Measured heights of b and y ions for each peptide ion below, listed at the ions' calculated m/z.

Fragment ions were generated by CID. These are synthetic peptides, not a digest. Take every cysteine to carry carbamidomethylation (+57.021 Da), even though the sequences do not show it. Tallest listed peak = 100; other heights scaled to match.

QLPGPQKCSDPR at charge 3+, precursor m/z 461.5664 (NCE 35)
175.1190,2 = y1
194.1030,1 = y3++
237.6190,1 = y4++
242.1499,8 = b2
272.1717,100 = y2
317.6343,1 = y5++
339.2027,1 = b3
375.2189,3 = b7++
381.6818,62 = y6++
387.1987,1 = y3
396.2242,1 = b4
455.2342,11 = b8++
474.2307,2 = y4
493.2769,1 = b5
494.2375,1 = y8++
522.7482,2 = y9++
556.2637,60 = b10++
571.2746,60 = y10++
604.7900,1 = b11++
621.3355,1 = b6
634.2614,1 = y5
749.4304,1 = b7
762.3563,1 = y6
996.4931,1 = b9

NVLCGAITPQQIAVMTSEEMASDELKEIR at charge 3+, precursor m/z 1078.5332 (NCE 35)
327.2027,1 = b3
329.7159,1 = y5++
394.2372,1 = y6++
417.2456,1 = y3
487.2333,2 = b4
495.2667,1 = y8++
544.2548,1 = b5
545.3406,1 = y4
596.3055,1 = y10++
615.2919,5 = b6
658.4246,1 = y5
660.8268,1 = y11++
725.3481,1 = y12++
728.3760,8 = b7
787.4672,2 = y6
819.3880,1 = y14++
829.4236,7 = b8
884.9082,3 = y15++
902.4942,3 = y7
926.4764,2 = b9
934.4424,3 = y16++
969.9610,10 = y17++
989.5262,3 = y8
1026.5031,4 = y18++
1054.5350,9 = b10
1060.5634,22 = y9
1090.5323,21 = y19++
1154.5616,3 = y20++
1182.5936,1 = b11
1191.6038,2 = y10
1203.0880,51 = y21++
1253.6118,100 = y22++
1295.6776,2 = b12
1310.1538,45 = y23++
1320.6464,3 = y11
1345.6724,12 = y24++
1366.7147,1 = b13
1374.1831,29 = y25++
1449.6890,1 = y12
1454.1985,26 = y26++
1465.7832,1 = b14
1473.6982,2 = b27++
1510.7405,6 = y27++
1536.7211,1 = y13
1596.8236,1 = b15
1637.7687,1 = y14
1697.8713,1 = b16
1768.8092,1 = y15
1913.9459,1 = b18

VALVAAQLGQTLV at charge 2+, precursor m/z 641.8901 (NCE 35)
231.1703,11 = y2
284.1969,18 = b3
332.2180,12 = y3
383.2653,32 = b4
454.3024,41 = b5
460.2766,6 = y4
517.2980,70 = y5
525.3395,67 = b6
630.3821,50 = y6
653.3981,40 = b7
758.4407,65 = y7
766.4822,59 = b8
823.5036,11 = b9
829.4778,56 = y8
900.5149,56 = y9
951.5622,36 = b10
999.5833,20 = y10
1052.6099,100 = b11
1112.6674,7 = y11
1165.6940,12 = b12
1183.7045,1 = y12

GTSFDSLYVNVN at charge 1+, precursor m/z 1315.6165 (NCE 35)
393.1768,1 = b4
445.2405,2 = y4
508.2038,2 = b5
595.2358,1 = b6
608.3038,8 = y5
708.3199,4 = b7
721.3879,4 = y6
808.4199,4 = y7
871.3832,12 = b8
923.4469,2 = y8
970.4517,34 = b9
1070.5153,2 = y9
1084.4945,14 = b10
1157.5474,2 = y10
1183.5630,100 = b11
1258.5950,1 = y11

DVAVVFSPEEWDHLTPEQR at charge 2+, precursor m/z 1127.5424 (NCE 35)
385.2082,11 = b4
432.2201,1 = y3
484.2766,8 = b5
529.2729,55 = y4
591.2885,1 = y9++
630.3206,36 = y5
631.3450,14 = b6
655.8098,1 = y10++
718.3770,8 = b7
720.3311,1 = y11++
743.4046,17 = y6
756.3437,1 = b13++
768.8575,12 = y12++
812.8857,21 = b14++
815.4298,1 = b8
880.4636,41 = y7
911.9360,1 = b16++
944.4724,1 = b9
976.4573,5 = b17++
995.4905,19 = y8
1040.4866,1 = b18++
1073.5150,4 = b10
1181.5698,21 = y9
1259.5942,4 = b11
1310.6124,12 = y10
1374.6212,5 = b12
1439.6550,5 = y11
1511.6802,15 = b13
1536.7078,100 = y12
1623.7397,57 = y13
1624.7642,73 = b14
1725.8119,48 = b15
1770.8082,38 = y14
1822.8646,1 = b16
1869.8766,18 = y15
1951.9072,10 = b17
1968.9451,1 = y16

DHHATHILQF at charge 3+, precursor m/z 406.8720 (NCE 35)
127.0502,1 = b2++
166.0863,36 = y1
195.5797,1 = b3++
231.0982,3 = b4++
253.0931,3 = b2
281.6221,2 = b5++
294.1448,5 = y2
329.1896,2 = y5++
350.1515,7 = b6++
379.7134,9 = y6++
390.1520,13 = b3
406.6935,3 = b7++
415.2320,1 = y7++
461.1891,3 = b4
463.2356,23 = b8++
520.3130,2 = y4
527.2649,100 = b9++
552.2909,11 = y9++
562.2368,1 = b5
657.3719,1 = y5
699.2958,3 = b6
758.4196,1 = y6
812.3798,1 = b7
829.4567,1 = y7
925.4639,1 = b8